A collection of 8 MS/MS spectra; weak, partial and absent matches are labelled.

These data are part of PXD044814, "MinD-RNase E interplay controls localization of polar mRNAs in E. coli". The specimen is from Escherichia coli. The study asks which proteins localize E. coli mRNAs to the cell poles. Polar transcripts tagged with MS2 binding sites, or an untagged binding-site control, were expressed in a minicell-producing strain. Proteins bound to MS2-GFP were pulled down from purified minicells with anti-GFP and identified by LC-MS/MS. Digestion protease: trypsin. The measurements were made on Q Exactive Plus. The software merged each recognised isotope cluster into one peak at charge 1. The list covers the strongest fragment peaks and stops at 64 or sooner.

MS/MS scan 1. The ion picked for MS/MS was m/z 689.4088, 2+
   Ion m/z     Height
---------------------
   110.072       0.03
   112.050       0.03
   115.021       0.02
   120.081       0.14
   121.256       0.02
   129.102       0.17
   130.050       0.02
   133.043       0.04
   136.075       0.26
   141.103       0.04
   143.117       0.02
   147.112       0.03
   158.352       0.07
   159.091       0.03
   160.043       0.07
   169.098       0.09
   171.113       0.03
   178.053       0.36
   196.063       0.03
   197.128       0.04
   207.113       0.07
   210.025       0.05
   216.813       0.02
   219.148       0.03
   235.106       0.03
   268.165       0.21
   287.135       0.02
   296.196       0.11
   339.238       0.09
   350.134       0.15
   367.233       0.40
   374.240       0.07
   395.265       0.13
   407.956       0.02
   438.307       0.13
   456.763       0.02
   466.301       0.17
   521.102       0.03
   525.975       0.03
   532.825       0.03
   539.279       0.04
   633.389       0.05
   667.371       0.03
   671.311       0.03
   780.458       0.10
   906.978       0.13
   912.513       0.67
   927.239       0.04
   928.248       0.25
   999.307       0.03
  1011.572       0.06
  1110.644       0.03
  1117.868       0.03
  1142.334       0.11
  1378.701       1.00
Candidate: APVVVPAGVDVKIN, leaning, 75%
Neutral mass: 1376.803 Da
Identified fragments: {"a2+": 141.103, "b2+": 169.098, "b3+": 268.165, "PVV internal": 296.196, "a4+": 339.238, "b4+": 367.233, "y3+": 374.240, "PVVV internal": 395.265, "a5+": 438.307, "y9++": 456.763, "b5+": 466.301, "PAGVDV internal": 539.279, "y9+": 912.513, "y10+": 1011.572, "y11+": 1110.644}

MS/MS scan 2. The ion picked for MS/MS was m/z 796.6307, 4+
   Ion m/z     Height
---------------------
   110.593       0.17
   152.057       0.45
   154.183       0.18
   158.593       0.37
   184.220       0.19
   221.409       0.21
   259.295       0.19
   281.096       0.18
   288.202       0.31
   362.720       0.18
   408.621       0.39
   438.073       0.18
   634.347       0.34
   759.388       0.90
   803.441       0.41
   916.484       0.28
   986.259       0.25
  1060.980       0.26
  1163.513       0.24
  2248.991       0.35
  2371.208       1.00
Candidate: SEAEREAIVDEMFATAPQAMAMMAELAIR isolated at M+1, tentative, 40%
Neutral mass: 3182.494 Da (M+1 peak)
Identified fragments: {"y2+": 288.202, "y7+": 803.441, "y8-H2O+": 916.484, "b21+": 2248.991}

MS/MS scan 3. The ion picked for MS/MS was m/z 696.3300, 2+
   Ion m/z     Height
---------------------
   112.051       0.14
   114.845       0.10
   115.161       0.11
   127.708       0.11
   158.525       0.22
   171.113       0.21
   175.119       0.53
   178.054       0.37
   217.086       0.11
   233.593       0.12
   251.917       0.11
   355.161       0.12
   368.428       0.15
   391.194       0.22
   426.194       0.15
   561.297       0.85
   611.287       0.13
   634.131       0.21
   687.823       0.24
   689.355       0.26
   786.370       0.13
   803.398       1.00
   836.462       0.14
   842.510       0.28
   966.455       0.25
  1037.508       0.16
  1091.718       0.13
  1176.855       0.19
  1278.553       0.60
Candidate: IGSD[-18.0106]AYNQGLSER, tentative, 60% or IGS[-18.0106]DAYNQGLSER, doubtful, 25%
Same sequence; the site is what is uncertain.
Protein: Outer membrane protein A (ompA, P0A911); Neutral mass: 1390.645 Da
Identified fragments, taking the likeliest candidate: {"b2+": 171.113, "y1+": 175.119, "b4+": 355.161, "y3+": 391.194, "b5+": 426.194, "y5+": 561.297, "y11++": 611.287, "precursor-NH3++": 687.823, "y6+": 689.355, "y7-NH3+": 786.370, "y7+": 803.398, "y8+": 966.455, "y9+": 1037.508, "y12+": 1278.553}

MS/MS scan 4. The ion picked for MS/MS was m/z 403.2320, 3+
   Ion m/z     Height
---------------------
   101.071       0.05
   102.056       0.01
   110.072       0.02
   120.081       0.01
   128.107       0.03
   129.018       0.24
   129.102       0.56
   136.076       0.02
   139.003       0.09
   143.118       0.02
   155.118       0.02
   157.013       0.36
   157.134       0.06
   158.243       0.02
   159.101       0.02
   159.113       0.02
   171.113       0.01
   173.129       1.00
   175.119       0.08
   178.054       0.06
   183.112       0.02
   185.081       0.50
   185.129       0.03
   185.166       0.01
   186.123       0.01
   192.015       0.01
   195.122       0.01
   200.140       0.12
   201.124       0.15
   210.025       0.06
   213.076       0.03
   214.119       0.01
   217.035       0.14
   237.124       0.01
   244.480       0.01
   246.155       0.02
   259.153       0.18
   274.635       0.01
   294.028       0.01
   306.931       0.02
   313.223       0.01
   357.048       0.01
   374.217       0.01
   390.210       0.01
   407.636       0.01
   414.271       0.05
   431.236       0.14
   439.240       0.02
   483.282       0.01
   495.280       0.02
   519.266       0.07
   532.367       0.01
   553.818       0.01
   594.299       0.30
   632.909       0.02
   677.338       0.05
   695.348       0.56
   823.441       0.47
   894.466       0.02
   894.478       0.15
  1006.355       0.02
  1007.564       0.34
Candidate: TVLAKTYGGAAR, confident, 99%
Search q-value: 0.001; Protein: Elongation factor Tu (tufA, P0A6N3); Neutral mass: 1206.674 Da
Identified fragments: {"imm Y": 136.076, "LA-CO internal": 157.134, "y3++": 159.101, "a2+": 173.129, "y1+": 175.119, "b2-H2O+": 183.112, "LA internal": 185.129, "AK internal": 200.140, "b2+": 201.124, "y2+": 246.155, "LAK internal": 313.223, "y4+": 374.217, "LAKT internal": 414.271, "y5+": 431.236, "y10-H2O++": 495.280, "y11++": 553.818, "y6+": 594.299, "y7-H2O+": 677.338, "y7+": 695.348, "y8+": 823.441, "y9+": 894.478, "y10+": 1007.564}

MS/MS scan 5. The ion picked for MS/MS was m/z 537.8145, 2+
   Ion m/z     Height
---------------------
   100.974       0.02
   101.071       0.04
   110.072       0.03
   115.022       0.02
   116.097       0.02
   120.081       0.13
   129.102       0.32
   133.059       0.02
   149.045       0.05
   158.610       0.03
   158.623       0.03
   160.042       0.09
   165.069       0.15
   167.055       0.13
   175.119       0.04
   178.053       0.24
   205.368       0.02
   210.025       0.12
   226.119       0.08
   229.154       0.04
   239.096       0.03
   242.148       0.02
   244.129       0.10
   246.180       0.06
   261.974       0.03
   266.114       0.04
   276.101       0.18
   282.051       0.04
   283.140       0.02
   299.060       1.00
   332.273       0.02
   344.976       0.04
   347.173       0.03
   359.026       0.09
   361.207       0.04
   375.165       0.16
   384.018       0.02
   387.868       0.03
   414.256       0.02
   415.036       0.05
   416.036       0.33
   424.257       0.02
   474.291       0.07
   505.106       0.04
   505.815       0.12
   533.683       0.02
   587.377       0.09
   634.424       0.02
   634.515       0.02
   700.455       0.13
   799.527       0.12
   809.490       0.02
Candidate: M[+15.9949]QVILLDKV, confident, 99%
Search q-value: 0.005; Protein: Large ribosomal subunit protein bL9 (rplI, P0A7R3); Neutral mass: 1073.614 Da
Identified fragments: {"imm Q": 101.071, "y2-NH3+": 229.154, "y2+": 246.180, "b2+": 276.101, "a3+": 347.173, "y3+": 361.207, "b3+": 375.165, "b4-CH4SO+": 424.257, "y4+": 474.291, "precursor-CH4SO++": 505.815, "y5+": 587.377, "y6+": 700.455, "y7+": 799.527}

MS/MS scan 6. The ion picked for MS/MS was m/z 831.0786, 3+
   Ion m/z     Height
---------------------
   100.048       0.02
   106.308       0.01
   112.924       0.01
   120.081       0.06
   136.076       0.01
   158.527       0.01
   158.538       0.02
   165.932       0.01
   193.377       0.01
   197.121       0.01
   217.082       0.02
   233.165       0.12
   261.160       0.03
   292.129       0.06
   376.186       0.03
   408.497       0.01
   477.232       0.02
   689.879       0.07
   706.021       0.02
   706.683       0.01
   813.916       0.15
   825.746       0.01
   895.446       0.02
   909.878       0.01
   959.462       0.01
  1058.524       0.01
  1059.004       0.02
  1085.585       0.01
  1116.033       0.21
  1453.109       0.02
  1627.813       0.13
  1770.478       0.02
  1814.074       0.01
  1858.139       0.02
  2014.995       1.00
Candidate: FIDTPGAYPGVGAEERGQSEAIAR, fairly confident, 90%
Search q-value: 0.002; Protein: Acetyl-coenzyme A carboxylase carboxyl transferase subunit alpha (accA, P0ABD6); Neutral mass: 2490.214 Da
Identified fragments: {"imm F": 120.081, "imm Y": 136.076, "DT internal": 217.082, "a2+": 233.165, "b2+": 261.160, "GAY internal": 292.129, "b3+": 376.186, "b4+": 477.232, "y21+++": 706.021, "y16++": 813.916, "y17++": 895.446, "y19++": 959.462, "y21++": 1058.524, "y22++": 1116.033, "y20+": 2014.995}

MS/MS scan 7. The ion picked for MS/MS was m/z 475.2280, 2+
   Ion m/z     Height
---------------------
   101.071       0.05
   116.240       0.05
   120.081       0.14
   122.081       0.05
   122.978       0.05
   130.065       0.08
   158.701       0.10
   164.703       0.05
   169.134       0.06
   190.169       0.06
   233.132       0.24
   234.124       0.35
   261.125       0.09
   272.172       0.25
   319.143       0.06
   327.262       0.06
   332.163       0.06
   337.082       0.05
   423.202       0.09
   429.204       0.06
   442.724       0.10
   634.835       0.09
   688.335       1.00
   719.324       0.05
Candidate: no reliable match
Neutral mass: 948.441 Da

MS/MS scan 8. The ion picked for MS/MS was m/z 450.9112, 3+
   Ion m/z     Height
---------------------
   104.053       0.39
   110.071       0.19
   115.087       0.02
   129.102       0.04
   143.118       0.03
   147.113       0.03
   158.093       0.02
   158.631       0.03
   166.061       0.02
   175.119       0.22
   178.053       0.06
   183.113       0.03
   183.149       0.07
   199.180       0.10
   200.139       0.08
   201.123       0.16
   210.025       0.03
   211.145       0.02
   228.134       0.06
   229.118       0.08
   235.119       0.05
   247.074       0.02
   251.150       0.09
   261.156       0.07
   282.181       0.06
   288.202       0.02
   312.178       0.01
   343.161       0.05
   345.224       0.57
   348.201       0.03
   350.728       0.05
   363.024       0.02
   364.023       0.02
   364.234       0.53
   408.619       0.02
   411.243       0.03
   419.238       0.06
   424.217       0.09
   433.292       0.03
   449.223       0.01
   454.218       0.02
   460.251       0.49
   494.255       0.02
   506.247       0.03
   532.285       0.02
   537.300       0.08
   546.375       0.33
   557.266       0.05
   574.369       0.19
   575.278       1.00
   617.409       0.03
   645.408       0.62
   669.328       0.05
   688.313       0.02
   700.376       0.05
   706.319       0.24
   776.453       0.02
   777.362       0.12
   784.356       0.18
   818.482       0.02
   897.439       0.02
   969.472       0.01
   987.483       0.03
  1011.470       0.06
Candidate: LIHPIAMDDGLR, confident, 99%
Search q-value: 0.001; Protein: Elongation factor Tu (tufA, P0A6N3); Neutral mass: 1349.712 Da
Identified fragments: {"imm M": 104.053, "imm H": 110.071, "y1-NH3+": 158.093, "y1+": 175.119, "PI-CO internal": 183.149, "a2+": 199.180, "PI internal": 211.145, "HP internal": 235.119, "MD internal": 247.074, "IH internal": 251.150, "PIA internal": 282.181, "y2+": 288.202, "y3+": 345.224, "IHP internal": 348.201, "b3+": 364.234, "HPIA internal": 419.238, "y4+": 460.251, "a5+": 546.375, "y5-H2O+": 557.266, "b5+": 574.369, "y5+": 575.278, "a6+": 617.409, "b6+": 645.408, "y6-H2O+": 688.313, "y6+": 706.319, "b7+": 776.453, "y7+": 777.362, "y9-H2O+": 969.472, "y9+": 987.483}